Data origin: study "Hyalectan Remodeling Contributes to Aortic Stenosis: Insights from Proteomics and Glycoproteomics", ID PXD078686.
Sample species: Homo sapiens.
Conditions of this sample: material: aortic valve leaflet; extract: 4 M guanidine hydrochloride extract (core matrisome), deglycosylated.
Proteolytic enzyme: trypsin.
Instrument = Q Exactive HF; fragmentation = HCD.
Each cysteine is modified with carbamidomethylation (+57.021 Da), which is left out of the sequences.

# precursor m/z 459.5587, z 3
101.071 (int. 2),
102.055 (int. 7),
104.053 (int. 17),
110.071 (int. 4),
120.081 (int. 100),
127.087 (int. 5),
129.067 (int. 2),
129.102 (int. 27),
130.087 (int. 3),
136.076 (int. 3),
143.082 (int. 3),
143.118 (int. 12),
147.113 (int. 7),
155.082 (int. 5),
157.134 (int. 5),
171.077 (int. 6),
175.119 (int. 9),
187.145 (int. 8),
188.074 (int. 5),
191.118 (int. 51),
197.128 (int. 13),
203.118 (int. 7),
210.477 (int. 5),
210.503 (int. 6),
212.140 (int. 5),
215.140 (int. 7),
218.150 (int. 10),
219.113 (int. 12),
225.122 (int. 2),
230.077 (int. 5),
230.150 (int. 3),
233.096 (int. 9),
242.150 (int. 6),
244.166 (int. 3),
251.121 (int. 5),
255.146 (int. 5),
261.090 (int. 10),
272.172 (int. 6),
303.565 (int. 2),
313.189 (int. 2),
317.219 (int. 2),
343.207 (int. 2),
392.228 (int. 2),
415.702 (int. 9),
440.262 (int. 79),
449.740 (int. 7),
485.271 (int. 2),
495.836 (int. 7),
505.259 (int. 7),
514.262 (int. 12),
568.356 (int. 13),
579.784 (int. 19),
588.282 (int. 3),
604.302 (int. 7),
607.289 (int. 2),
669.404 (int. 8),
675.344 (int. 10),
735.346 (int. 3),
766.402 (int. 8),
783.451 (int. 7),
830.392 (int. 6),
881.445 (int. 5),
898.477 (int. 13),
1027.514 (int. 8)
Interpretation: AFMEDNTKPAPR - 0.99
Mods: none
Calculated mass: 1375.6554 Da
Explained intensity: 65%
Bond coverage: 10 of 11
Species: Homo sapiens
Measured neutral mass: 1375.654 Da
Fragment annotation: [(175.119, "y1"), (272.172, "y2"), (343.207, "y3"), (440.262, "y4"), (568.356, "y5"), (669.404, "y6"), (783.451, "y7"), (392.228, "y7 2+"), (898.477, "y8"), (449.740, "y8 2+"), (1027.514, "y9"), (514.262, "y9 2+"), (579.784, "y10 2+"), (219.113, "b2"), (255.146, "y2-NH3"), (881.445, "y8-NH3"), (505.259, "y9-H2O 2+"), (191.118, "a2"), (212.140, "int. TK-H2O"), (230.077, "int. DN"), (230.150, "int. TK"), (233.096, "int. ME-CO"), (261.090, "int. ME"), (102.055, "immonium E"), (104.053, "immonium M"), (120.081, "immonium F")]